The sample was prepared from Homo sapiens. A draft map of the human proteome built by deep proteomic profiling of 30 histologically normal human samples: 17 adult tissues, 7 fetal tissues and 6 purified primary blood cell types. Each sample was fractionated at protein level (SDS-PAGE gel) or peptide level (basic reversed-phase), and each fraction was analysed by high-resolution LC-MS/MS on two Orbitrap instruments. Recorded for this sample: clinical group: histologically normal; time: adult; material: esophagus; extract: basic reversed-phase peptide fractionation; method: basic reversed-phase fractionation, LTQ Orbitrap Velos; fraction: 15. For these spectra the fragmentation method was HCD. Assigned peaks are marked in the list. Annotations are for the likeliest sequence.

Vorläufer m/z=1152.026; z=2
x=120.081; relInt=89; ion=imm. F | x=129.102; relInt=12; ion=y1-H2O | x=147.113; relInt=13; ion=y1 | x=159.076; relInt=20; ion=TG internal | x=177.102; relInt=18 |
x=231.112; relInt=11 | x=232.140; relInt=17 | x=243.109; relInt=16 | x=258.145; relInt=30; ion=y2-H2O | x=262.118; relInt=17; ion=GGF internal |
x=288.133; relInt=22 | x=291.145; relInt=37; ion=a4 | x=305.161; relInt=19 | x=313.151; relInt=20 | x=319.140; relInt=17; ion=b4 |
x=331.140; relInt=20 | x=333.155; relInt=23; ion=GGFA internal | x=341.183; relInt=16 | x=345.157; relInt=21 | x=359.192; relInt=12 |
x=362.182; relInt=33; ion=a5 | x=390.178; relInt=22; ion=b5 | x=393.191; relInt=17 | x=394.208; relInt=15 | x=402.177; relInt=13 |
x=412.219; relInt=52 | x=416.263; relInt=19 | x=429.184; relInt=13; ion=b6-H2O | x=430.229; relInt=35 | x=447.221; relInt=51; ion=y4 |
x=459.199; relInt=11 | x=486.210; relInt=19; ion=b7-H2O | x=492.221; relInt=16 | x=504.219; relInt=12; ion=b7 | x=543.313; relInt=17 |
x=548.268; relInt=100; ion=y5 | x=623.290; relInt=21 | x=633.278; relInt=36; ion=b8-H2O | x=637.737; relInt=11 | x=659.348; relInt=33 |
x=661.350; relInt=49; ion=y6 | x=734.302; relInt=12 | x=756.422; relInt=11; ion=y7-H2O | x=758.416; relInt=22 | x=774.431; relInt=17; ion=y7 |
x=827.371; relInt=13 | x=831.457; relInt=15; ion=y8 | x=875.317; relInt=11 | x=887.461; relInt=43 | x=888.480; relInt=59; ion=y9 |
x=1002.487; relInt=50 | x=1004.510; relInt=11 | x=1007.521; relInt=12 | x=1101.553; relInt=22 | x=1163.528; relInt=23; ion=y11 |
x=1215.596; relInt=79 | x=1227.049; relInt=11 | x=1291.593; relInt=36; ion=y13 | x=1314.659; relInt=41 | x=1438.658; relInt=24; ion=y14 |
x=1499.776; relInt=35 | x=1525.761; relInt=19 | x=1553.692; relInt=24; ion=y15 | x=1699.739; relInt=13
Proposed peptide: GGGFAGGFVDFGAC[Carbamidomethyl]DGGLLTGNEK
Reliability: 0.99
Mods: carbamidomethylation on C14
Molecular formula: C100H147N27O34S
Share of listed intensity explained: 49%
Bond coverage: 14 of 23
Measured neutral mass: 2302.037 Da